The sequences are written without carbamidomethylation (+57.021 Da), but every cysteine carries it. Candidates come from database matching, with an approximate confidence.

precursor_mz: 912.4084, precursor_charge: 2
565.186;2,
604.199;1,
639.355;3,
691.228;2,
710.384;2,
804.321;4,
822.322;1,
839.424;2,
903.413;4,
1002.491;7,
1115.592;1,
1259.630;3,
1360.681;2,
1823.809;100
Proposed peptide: SCSETGSIYEAGGGHIAK - probable
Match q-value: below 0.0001
Matched peaks:
mz,ion
565.19,b5
604.20,b6-18
639.36,y7
691.23,b7-18
710.38,y8
804.32,b8-18
822.32,b8
839.42,y9
903.41,prec-18(2+)
1002.49,y10
1115.59,y11
1259.63,y13
1360.68,y14
1823.81,prec

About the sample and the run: Origin (species): Periconia digitata. Experimental condition: strain: Y3 (CNCM I-4278); material: mycelium. The digestion used trypsin. The mass spectrometer used for acquisition was timsTOF Pro.